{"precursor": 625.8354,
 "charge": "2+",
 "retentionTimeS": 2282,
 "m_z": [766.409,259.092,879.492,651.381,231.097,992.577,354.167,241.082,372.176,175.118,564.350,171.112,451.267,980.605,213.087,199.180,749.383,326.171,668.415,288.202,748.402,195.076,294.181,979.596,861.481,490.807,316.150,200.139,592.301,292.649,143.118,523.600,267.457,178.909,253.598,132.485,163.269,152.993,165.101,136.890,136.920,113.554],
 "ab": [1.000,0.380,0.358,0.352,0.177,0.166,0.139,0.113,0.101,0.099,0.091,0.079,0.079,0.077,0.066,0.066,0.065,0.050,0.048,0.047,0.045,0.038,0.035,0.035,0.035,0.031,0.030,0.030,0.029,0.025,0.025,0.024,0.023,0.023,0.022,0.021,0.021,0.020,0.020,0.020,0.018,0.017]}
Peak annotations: 175.118 is y1 +R | 288.202 is y2 +I | 451.267 is y3 +Y | 564.350 is y4 +L | 651.381 is y5 +S | 766.409 is y6 +N[Deamidated] | 879.492 is y7 +L | 992.577 is y8 +L | 259.092 is b2 +EE | 372.176 is b3 +L | 748.402 is y6-H2O | 749.383 is y6-NH3 | 861.481 is y7-H2O | 241.082 is b2-H2O | 354.167 is b3-H2O | 231.097 is a2 | 316.150 is int LN[Deamidated]S
Matches:
1. EELLN[Deamidated]SLYIR, 99%
Formula: C56H91N13O19 | Monoisotopic mass: 1249.6554 Da | Precursor error: +0.7 ppm | Intensity explained: 79% | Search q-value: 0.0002 | Protein match: Uncharacterized protein (Fjoh_2067, A5FI73) | Position in protein: 1153-1162 | Species: Flavobacterium johnsoniae | Measured neutral mass: 1249.656 Da

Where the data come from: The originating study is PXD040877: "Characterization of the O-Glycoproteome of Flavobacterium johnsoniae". The sample originates from Flavobacterium johnsoniae UW101. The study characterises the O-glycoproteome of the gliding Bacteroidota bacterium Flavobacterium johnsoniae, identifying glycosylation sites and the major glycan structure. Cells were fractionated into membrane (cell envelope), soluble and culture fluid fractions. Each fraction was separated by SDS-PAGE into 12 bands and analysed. Conditions of this sample: strain: UW101; extract: SDS-PAGE gel bands, trypsin digest. Proteolysis was carried out with trypsin. Spectra from Orbitrap Fusion Lumos.